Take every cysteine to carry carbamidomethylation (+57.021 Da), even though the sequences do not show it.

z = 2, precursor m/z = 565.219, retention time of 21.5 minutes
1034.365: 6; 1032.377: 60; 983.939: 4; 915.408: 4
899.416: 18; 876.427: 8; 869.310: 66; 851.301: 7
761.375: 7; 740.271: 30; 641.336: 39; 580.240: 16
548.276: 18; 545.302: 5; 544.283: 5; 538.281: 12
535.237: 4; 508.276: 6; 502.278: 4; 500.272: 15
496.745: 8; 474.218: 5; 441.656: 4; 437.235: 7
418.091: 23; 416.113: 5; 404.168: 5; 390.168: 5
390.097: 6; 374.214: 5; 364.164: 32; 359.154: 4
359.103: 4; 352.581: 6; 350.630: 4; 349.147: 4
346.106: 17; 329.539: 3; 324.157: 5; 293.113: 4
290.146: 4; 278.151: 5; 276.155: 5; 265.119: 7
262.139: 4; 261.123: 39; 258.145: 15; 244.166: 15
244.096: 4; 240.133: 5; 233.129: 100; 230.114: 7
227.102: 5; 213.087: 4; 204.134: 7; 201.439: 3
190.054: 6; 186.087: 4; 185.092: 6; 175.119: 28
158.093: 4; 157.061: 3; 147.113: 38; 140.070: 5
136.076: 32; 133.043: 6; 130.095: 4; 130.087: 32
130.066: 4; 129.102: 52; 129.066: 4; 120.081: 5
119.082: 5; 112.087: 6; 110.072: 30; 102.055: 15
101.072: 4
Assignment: PYECSECGK
Estimated probability: 80%
Other candidates: PYQ(+0.98)CDTCGK (confidence 5%)
Observed mass: 1128.423 Da
Peak labels, taking the likeliest candidate: 102.055 imm(E), 129.102 y1-18, 130.087 y1-17, 133.043 imm(C(cam)), 136.076 imm(Y), 147.113 y1, 204.134 y2, 233.129 a2, 261.123 b2, 265.119 internal YE-28, 293.113 internal YE, 364.164 y3, 390.168 b3, 580.240 y5, 740.271 y6, 851.301 y7-18, 869.310 y7, 1032.377 y8

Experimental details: The sample was sourced from Homo sapiens. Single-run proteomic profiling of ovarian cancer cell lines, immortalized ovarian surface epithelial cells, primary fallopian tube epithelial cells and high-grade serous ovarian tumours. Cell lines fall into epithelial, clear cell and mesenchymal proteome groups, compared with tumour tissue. Conditions of this sample: material: cell line; strain: IOSE7675. Protease: trypsin. Tandem mass spectra were obtained by HCD.